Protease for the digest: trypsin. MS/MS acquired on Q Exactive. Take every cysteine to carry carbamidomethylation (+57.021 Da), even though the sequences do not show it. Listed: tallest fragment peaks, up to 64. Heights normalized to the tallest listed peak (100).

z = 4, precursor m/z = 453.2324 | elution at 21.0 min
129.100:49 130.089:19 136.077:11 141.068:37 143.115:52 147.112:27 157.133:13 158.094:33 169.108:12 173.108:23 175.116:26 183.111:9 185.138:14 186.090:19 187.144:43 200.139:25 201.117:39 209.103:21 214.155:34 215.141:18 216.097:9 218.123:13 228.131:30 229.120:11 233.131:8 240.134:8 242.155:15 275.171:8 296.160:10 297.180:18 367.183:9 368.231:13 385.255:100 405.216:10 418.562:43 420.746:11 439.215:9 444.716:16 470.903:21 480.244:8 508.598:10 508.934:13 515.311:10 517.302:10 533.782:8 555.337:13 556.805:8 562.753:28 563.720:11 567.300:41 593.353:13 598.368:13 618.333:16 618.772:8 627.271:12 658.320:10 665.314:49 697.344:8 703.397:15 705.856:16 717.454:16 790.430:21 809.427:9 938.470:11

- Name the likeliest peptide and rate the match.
  NATLTNEKETDAHPIR
Confidence: 0.99

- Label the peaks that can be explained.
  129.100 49 unknown
130.089 19 unknown
136.077 11 unknown
141.068 37 unknown
143.115 52 unknown
147.112 27 unknown
157.133 13 unknown
158.094 33 a(2)
169.108 12 unknown
173.108 23 unknown
175.116 26 y(1)
183.111 9 unknown
185.138 14 unknown
186.090 19 b(2)
187.144 43 unknown
200.139 25 unknown
201.117 39 unknown
209.103 21 unknown
214.155 34 unknown
215.141 18 unknown
216.097 9 unknown
218.123 13 unknown
228.131 30 unknown
229.120 11 unknown
233.131 8 unknown
240.134 8 unknown
242.155 15 unknown
275.171 8 unknown
296.160 10 unknown
297.180 18 y(5)++
367.183 9 unknown
368.231 13 y(3)-NH3
385.255 100 y(3)
405.216 10 y(7)++
418.562 43 unknown
420.746 11 unknown
439.215 9 unknown
444.716 16 unknown
470.903 21 y(12)+++
480.244 8 unknown
508.598 10 y(13)+++
508.934 13 y(13)+++ iso1
515.311 10 unknown
517.302 10 unknown
533.782 8 y(9)++
555.337 13 unknown
556.805 8 unknown
562.753 28 unknown
563.720 11 unknown
567.300 41 unknown
593.353 13 y(5)
598.368 13 unknown
618.333 16 unknown
618.772 8 unknown
627.271 12 unknown
658.320 10 unknown
665.314 49 unknown
697.344 8 y(12)-NH3++
703.397 15 unknown
705.856 16 y(12)++
717.454 16 unknown
790.430 21 unknown
809.427 9 y(7)
938.470 11 y(8)

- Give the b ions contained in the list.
  b2.

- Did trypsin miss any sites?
  1 skipped, after K8.

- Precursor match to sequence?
  The m/z calculates to 453.2327, so the error is -0.7 ppm.

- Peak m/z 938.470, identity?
  m/z: 938.470 | Ion: y(8) | Description: the last 8 residues (ETDAHPIR), charge 1+